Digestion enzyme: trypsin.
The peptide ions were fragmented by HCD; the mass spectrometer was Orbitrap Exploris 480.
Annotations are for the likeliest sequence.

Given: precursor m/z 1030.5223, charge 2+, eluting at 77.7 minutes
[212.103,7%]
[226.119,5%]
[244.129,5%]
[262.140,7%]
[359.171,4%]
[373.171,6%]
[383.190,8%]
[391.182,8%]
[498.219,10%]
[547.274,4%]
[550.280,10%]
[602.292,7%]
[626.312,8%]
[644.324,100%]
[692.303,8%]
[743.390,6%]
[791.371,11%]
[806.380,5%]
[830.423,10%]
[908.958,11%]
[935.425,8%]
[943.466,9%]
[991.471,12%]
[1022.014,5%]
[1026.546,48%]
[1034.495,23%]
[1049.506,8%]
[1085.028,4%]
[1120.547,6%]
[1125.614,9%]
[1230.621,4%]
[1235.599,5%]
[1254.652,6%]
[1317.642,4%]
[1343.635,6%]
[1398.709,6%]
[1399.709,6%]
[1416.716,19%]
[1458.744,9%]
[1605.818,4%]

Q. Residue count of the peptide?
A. Residues: 19.

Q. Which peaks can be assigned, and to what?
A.
- 262.140: y2+
- 391.182: y3+
- 547.274: y5+
- 644.324: y6+
- 743.390: y7+
- 830.423: y8+
- 1026.546: y10+
- 1125.614: y11+
- 1254.652: y12+
- 1458.744: y14+
- 1605.818: y15+
- 908.958: y17++
- 244.129: b2+
- 602.292: b5+
- 806.380: b7+
- 935.425: b8+
- 1034.495: b9+
- 1230.621: b11+
- 1317.642: b12+
- 1416.716: b13+
- 373.171: y3-H2O+
- 626.312: y6-H2O+
- 226.119: b2-H2O+
- 1398.709: b13-H2O+
- 1022.014: prec-NH3++
- 212.103: int PN
- 359.171: int PNF
- 383.190: int PGVE
- 498.219: int PGVED
- 692.303: int PNFGFE
- 1399.709: b13-H2O+ isotope

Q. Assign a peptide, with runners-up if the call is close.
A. KDPNFGFEVPVSVPGVEDK - confident

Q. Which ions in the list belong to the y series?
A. y2, y3, y5, y6, y7, y8, y10, y11, y12, y14, y15 and y17.

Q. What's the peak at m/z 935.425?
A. What appears at m/z 935.425 is b8+, namely the first 8 residues (KDPNFGFE), charge 1+.

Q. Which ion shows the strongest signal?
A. For m/z 644.324, the assignment is y6+: the last 6 residues (PGVEDK), charge 1+.